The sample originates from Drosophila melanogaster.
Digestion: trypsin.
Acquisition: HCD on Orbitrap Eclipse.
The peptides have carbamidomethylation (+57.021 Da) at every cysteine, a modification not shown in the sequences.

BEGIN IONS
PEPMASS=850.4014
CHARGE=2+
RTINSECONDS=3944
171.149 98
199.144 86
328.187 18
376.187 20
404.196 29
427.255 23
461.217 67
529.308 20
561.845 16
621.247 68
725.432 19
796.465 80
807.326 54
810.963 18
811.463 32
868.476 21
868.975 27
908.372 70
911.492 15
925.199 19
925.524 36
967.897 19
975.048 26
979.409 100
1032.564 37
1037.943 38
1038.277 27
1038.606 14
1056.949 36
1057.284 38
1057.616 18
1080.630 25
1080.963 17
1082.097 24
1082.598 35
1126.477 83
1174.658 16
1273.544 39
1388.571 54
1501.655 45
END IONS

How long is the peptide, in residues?
14 residues in total.

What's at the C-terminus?
K (lysine).

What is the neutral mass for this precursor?
1698.788 Da, the result of (m/z minus 1.00728) times 2.

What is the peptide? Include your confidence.
VVLDFFATWCGPCK
Chance of being right: 0.99
Alternatives: -

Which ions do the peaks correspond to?
404.196 y3+
461.217 y4+
621.247 y5+
807.326 y6+
908.372 y7+
979.409 y8+
1126.477 y9+
1273.544 y10+
1388.571 y11+
1501.655 y12+
199.144 b2+
427.255 b4+
171.149 a2+
328.187 internal VLD
376.187 internal LDF

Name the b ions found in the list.
b2 and b4.